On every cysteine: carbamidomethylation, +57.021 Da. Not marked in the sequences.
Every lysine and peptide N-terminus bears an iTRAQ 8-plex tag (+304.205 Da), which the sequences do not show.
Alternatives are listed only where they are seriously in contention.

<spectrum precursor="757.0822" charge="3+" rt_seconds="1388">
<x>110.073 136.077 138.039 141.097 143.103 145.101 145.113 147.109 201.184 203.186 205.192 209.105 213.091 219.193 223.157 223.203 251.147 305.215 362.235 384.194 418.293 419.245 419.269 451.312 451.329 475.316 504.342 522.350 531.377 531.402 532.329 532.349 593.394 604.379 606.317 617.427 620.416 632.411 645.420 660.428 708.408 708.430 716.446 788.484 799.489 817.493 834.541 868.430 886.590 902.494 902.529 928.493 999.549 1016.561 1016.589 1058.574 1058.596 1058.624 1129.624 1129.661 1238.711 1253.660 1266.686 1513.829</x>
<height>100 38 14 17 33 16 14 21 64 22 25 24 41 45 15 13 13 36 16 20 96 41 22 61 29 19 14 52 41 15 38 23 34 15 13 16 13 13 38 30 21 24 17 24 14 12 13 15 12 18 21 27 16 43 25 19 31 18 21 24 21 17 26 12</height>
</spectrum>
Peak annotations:
m/z 136.077: imm Y
m/z 418.293: b1
m/z 451.312: y1
m/z 504.342: y2-H2O
m/z 522.350: y2
m/z 531.377: b2
m/z 593.394: y3
m/z 660.428: b3
m/z 708.430: y4
m/z 788.484: b4
m/z 902.529: b5
m/z 928.493: y6
m/z 999.549: b6-NH3
m/z 1016.561: b6
m/z 1253.660: y9
Top hit: LLEQNNPDLGYDAAK (99%)
Modified residues: only the fixed ones; Precursor mass error: +1.6 ppm; Matched intensity: 32%; Bond coverage: 11 of 14; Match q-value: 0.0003; Stretches of unproven order: P7-L9, G10-Y11

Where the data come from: The sample derives from Arachis hypogaea. The sample: run type: fraction series; material: shell; extract: high-pH reversed-phase peptide fraction; itraq channels: mixed treatment conditions. The digestion used trypsin. The instrument was TripleTOF 5600.